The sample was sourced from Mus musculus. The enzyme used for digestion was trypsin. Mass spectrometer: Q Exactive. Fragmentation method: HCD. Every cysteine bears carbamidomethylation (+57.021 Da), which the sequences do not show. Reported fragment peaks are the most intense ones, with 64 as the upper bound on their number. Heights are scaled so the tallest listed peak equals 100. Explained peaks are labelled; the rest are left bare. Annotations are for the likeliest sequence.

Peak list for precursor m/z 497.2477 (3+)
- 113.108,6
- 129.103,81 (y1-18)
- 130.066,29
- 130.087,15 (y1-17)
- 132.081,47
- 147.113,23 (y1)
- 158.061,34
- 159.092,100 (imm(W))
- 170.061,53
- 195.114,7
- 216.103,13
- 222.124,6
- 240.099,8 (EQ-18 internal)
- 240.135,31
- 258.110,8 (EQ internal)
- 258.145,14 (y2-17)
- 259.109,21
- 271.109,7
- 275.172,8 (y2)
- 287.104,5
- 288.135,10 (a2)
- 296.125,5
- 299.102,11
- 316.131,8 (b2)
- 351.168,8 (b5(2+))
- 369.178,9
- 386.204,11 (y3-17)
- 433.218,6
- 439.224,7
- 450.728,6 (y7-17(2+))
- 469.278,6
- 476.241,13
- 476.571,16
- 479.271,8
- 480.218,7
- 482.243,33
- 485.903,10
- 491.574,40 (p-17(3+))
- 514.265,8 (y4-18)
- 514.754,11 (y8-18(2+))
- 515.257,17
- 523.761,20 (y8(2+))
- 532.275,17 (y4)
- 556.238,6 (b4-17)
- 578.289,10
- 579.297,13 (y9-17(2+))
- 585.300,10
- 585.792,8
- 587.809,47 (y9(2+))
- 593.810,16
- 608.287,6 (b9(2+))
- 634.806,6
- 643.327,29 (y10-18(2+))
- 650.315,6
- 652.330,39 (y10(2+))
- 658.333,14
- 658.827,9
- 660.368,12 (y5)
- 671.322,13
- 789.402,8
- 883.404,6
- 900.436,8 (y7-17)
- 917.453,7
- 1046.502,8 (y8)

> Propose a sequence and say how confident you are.
WEKEQEKEQQK
P(correct): 0.99

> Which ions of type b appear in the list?
b2, b5 and b9.

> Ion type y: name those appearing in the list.
y1, y2, y4, y5, y8, y9 and y10.